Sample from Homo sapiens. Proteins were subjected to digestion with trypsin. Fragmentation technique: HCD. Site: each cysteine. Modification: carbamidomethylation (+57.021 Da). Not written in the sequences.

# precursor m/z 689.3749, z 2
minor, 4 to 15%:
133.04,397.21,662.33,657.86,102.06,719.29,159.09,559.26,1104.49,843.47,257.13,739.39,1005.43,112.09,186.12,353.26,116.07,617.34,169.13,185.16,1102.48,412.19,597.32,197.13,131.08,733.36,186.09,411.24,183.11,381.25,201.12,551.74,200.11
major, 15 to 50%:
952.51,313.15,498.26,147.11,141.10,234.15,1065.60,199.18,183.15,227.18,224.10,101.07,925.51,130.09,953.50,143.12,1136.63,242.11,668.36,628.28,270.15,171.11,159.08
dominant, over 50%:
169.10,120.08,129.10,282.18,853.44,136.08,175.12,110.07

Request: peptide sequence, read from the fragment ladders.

The precursor is at m/z 689.3749, its charge is 2+, and its neutral mass is 1376.735 Da.

Series: y; read from: C-terminus; start: water plus a proton (19.018):
y1 147.11: +128.09 = K
y2 234.15: +87.04 = S
y3 397.21: +163.06 = Y
y4 498.26: +101.05 = T
y5 597.32: +99.06 = V
y6 668.36: +71.04 = A
y7 739.39: +71.03 = A
y8 853.44: +114.05 = N
y9 952.51: +99.07 = V
y10 1065.60: +113.09 = L/I
y11 1136.63: +71.03 = A
From the final y ion to the whole peptide (MH+): 241.11 = a gap that this step does not resolve

Here is the b series, read from the N-terminus and starting from a proton (1.007):
b? 242.11: +241.10 = a gap that this step does not resolve
b? 313.15: +71.04 = A

These steps get as far as (241.10 Da)ALVNAAVTYSK, leaving the gaps open. Mass does not tell L from I, so L stands for either.

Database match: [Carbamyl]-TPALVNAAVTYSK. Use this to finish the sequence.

241.10 Da is [Carbamyl]-TP, whose residues add up to 241.106.
The peptide's calculated mass is 1376.730 Da.

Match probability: 0.99
Assignments: [(147.11, "y1"), (234.15, "y2"), (397.21, "y3"), (498.26, "y4"), (597.32, "y5"), (668.36, "y6"), (739.39, "y7"), (853.44, "y8"), (952.51, "y9"), (1065.60, "y10"), (1136.63, "y11"), (617.34, "y12++"), (242.11, "b2"), (313.15, "b3"), (129.10, "y1-H2O"), (130.09, "y1-NH3"), (224.10, "b2-H2O"), (257.13, "int. NAA"), (282.18, "int. PAL"), (381.25, "int. PALV"), (136.08, "immonium Y")]